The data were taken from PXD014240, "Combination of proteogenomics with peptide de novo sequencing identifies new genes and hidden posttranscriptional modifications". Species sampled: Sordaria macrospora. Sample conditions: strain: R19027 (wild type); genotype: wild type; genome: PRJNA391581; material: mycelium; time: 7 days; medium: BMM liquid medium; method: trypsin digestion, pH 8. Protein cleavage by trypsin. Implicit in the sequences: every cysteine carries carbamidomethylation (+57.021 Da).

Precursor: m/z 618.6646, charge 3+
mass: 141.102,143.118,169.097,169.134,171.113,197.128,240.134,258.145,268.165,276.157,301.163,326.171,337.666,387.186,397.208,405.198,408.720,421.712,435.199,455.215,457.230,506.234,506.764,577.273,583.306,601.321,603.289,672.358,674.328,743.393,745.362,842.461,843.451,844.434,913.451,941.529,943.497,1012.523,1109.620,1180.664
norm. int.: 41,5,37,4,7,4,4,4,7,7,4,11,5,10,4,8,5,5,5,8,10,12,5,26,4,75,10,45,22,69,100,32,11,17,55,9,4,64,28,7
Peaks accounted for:
ion	m/z
y_2 +EK	276.157
y_3 +E	405.198
y_5 +PV	601.321
y_5(2+)	301.163
y_6 +A	672.358
y_7 +A	743.393
y_8 +V	842.461
y_9 +V	941.529
y_11 +PA	1109.620
y_12 +A	1180.664
y_17(2+)	843.451
b_2 +(+26)-AA	169.097
b_6	603.289
b_7 +A	674.328
b_7(2+)	337.666
b_8 +A	745.362
b_9(2+) +P	421.712
b_10 +A	913.451
b_10(2+)	457.230
b_11 +V	1012.523
b_11(2+)	506.764
y_2-H2O	258.145
y_3-H2O	387.186
y_5-H2O	583.306
a_2	141.102
internal-AV-CO	143.118
internal-PV-CO	169.134
internal-AV	171.113
internal-PV	197.128
internal-APA	240.134
internal-PAV	268.165
internal-PVE	326.171
internal-APVE	397.208
internal-PAEH	435.199
internal-PVEE	455.215
internal-PAEHA	506.234
internal-PAEHAA	577.273
Interpretation: (+26)-AAPAEHAAPAVVAAPVEEK [leaning]